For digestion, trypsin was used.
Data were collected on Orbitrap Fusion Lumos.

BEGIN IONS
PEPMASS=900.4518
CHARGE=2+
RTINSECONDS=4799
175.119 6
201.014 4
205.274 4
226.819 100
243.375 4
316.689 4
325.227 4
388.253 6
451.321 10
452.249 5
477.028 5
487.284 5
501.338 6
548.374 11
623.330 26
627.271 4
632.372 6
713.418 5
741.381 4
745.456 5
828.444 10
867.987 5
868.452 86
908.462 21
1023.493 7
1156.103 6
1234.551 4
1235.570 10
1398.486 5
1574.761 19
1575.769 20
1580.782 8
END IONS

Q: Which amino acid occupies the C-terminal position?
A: Arginine, i.e. R.

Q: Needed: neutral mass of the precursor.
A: 1798.889 Da = 2 × (m/z − 1.00728).

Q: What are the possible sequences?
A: [TMTpro]-M[Oxidation]LPDDIGDWYVR (confidence 99%)

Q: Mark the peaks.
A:
175.119	y1
452.249	b1
501.338	b2-CH4SO
623.330	y4
713.418	b4-CH4SO
828.444	b5-CH4SO
868.452	p-CH4SO 2+
908.462	y7
1023.493	y8
1235.570	y10

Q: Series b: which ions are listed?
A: b1.

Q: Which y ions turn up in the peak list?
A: y1, y4, y7, y8 and y10.

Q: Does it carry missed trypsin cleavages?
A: Missed cleavages: none.

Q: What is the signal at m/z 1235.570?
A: The peak at m/z 1235.570 is y10: the last 10 residues (PDDIGDWYVR), charge 1+.